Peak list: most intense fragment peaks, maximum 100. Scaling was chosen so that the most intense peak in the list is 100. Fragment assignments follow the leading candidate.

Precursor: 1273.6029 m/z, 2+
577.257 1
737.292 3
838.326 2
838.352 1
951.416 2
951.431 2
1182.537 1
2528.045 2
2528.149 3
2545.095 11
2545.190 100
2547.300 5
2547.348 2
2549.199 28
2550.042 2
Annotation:
577.257  y6
737.292  y7
838.326  y8
951.416  y9
1182.537  b11
Putative peptide: TGLFSNSPTNYGSAVVLTC[+57.0215]GSN[+0.9840]GNK
Confidence in the match: 45%
Not ruled out: TGLFSNSPTNYGSAVVLTC[+57.0215]GSNGN[+0.9840]K, 10%
The fragments leave the site open.

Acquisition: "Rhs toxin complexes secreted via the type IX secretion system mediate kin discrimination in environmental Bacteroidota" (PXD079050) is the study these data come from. Sample source (organism): Chryseobacterium nematophagum. Recorded for this sample: material: culture supernatant (secreted proteins); time: overnight culture; extract: TCA precipitation. The peptides result from digestion with trypsin. Which instrument? timsTOF HT.